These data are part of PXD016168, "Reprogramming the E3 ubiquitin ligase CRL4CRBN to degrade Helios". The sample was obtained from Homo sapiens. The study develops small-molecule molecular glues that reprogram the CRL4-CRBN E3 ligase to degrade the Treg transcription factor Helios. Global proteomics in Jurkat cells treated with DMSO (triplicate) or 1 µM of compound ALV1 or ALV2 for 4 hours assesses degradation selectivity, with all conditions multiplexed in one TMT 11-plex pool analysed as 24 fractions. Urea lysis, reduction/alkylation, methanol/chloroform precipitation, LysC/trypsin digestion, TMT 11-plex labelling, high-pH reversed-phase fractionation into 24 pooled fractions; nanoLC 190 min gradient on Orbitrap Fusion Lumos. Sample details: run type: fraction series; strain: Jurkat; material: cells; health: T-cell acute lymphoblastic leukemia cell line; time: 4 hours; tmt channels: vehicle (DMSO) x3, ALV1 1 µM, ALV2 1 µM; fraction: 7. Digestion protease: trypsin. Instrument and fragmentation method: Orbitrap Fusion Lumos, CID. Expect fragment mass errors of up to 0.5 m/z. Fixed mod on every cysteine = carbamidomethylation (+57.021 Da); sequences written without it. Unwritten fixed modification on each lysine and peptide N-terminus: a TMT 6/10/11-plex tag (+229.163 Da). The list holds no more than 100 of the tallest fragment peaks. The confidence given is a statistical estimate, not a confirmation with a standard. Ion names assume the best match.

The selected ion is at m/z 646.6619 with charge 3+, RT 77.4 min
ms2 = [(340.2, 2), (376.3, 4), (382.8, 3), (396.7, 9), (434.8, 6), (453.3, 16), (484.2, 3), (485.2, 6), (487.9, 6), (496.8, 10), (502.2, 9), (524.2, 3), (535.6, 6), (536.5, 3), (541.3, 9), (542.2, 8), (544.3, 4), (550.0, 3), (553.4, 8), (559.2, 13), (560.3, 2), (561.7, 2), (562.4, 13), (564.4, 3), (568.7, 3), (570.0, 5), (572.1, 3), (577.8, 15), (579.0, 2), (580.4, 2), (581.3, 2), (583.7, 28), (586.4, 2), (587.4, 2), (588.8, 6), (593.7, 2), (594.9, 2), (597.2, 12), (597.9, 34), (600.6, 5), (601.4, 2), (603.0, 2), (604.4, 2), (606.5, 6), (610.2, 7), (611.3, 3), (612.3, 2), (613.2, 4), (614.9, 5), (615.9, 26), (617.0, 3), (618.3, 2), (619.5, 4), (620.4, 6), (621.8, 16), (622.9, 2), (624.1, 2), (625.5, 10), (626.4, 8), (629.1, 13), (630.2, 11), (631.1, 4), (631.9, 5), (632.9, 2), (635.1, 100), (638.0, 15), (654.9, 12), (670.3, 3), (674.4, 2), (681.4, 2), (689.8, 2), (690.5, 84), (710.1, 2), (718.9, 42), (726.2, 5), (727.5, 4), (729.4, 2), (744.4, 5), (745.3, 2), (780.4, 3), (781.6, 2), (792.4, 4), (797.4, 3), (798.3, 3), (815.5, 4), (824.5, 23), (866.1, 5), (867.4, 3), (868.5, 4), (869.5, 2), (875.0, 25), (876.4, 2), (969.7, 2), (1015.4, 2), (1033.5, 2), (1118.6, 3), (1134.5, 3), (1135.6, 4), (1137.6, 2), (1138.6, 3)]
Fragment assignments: b6++ 396.7 | b7++ 453.3 | b8++ 496.8 | y5+ 502.2 | y6-H2O+ 541.3 | y6+ 559.2 | y6+ 13C 560.3 | b9++ 562.4 | b10++ 597.9 | b11++ 654.9 | b12++ 690.5 | b13++ 718.9 | y8+ 744.4 | y8+ 13C 745.3 | b6+ 792.4 | b15++ 824.5 | b16++ 875.0 | y11+ 1033.5
Candidate sequences:
1. HTGPGILSMANAGPNTNG (prob. 99%)
Modifications: only the fixed ones
Elemental formula: C78[13C]4H133N24[15N]O27S
Intensity explained: 39%
Cleavages seen: 10 of 17
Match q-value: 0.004
Protein match: Peptidyl-prolyl cis-trans isomerase A (PPIA, P62937)
Protein positions: 92-109
Species: Homo sapiens
Measured neutral mass: 1936.964 Da
Termini: one end was not made by the enzyme
Order not fixed by the main ion series: H1-I6, P14-N15, N17-G18